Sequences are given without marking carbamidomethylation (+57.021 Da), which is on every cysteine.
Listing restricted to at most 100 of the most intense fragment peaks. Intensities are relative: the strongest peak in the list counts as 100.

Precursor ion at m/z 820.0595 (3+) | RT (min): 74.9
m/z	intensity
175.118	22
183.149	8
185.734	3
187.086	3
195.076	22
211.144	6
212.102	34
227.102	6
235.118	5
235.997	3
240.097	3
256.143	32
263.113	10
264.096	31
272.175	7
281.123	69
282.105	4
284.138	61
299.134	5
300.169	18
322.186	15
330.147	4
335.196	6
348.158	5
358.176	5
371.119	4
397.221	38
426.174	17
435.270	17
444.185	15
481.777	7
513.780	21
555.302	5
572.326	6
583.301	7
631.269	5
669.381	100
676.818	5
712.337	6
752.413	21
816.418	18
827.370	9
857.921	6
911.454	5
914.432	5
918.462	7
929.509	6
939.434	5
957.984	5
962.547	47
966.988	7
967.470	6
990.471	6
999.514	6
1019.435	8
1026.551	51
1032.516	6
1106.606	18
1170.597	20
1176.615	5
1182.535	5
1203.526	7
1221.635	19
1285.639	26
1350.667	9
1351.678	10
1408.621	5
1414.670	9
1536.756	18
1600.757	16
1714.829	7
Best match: NPSYPWLWEDGSPLM(ox)PHLFR [99%]
Formula: C116H160N28O30S
Precursor mass error: -0.4 ppm
Species: Homo sapiens
Labelled peaks:
175.12  y1
322.19  y2
435.27  y3
572.33  y4
669.38  y5
335.20  y5++
816.42  y6
929.51  y7
1026.55  y8
513.78  y8++
1170.60  y10
1285.64  y11
1414.67  y12
1600.76  y13
212.10  b2
299.13  b3
555.30  y4-NH3
752.41  y6-CH4SO
481.78  y8-CH4SO++
1106.61  y10-CH4SO
1221.64  y11-CH4SO
1350.67  y12-CH4SO
1536.76  y13-CH4SO
990.47  y16-NH3++
195.08  b2-NH3
281.12  b3-H2O
282.11  b3-NH3
444.19  b4-H2O
183.15  PL-CO internal
211.14  PL internal
235.12  PH internal
256.14  PW-CO internal
272.18  WL-CO internal
284.14  PW internal
300.17  WL internal
358.18  PLM(ox) internal
397.22  PWL internal
583.30  PWLW internal
827.37  PWLWED internal
1351.68  y12-CH4SO isotope

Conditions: Taxon: Homo sapiens. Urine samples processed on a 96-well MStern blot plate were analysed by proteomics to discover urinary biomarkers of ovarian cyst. Recorded for this sample: material: urine; method: MStern blot, Q Exactive, 75 min gradient, DDA. The digestion used trypsin. For these spectra the fragmentation method was HCD.